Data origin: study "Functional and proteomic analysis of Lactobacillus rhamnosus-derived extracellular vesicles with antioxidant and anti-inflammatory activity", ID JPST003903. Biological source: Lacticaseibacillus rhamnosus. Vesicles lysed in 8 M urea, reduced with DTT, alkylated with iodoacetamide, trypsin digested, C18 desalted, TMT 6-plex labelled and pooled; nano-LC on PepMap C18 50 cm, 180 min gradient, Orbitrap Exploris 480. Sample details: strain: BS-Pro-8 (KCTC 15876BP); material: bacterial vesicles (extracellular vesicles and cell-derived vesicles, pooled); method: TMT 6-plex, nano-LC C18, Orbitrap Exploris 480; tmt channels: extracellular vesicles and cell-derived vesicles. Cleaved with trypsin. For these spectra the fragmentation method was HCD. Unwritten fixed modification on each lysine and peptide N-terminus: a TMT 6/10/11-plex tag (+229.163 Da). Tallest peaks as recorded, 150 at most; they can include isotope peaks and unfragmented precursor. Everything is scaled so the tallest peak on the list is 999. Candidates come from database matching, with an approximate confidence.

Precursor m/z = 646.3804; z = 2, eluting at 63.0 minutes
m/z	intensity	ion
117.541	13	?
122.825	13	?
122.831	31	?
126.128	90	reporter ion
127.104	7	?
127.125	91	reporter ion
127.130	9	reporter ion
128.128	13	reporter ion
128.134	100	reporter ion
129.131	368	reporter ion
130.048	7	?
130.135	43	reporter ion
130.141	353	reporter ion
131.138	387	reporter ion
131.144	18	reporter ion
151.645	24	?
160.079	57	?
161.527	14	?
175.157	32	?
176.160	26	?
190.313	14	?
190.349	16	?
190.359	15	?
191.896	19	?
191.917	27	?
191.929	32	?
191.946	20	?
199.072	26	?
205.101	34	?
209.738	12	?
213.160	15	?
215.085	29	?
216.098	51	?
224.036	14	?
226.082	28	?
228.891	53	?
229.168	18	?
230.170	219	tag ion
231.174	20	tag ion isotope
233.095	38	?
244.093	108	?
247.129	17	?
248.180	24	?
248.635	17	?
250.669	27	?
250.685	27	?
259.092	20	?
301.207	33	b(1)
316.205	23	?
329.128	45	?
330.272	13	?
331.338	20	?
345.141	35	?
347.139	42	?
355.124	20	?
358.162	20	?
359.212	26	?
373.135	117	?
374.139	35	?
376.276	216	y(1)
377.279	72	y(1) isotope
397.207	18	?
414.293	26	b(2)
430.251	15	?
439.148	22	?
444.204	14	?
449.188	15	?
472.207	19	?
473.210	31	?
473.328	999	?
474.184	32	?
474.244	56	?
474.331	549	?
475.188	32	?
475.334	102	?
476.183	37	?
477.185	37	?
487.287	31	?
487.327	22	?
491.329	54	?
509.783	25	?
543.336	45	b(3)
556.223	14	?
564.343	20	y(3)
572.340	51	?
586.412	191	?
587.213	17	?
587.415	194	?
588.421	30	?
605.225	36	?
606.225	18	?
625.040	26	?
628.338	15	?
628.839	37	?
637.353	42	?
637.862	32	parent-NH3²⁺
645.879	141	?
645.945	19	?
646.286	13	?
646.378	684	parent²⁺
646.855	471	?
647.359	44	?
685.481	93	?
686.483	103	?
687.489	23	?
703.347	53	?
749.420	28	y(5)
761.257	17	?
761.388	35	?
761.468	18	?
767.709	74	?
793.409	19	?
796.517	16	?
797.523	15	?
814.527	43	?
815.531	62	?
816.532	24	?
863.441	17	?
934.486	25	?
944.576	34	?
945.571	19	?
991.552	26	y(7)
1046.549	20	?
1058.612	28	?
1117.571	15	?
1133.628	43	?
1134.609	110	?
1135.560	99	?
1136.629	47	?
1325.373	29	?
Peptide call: ALEANGMK
Reliability: strong, 90%
Alternatives: none in contention
Theoretical neutral mass: 1290.7372 Da | Share of listed intensity explained: 33% | Cleavages seen: 5 of 7 | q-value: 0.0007 | Source protein: Phosphoglucosamine mutase (glmM, A0AAX0K2R7) | Residues: 297-304 | Species: Lacticaseibacillus rhamnosus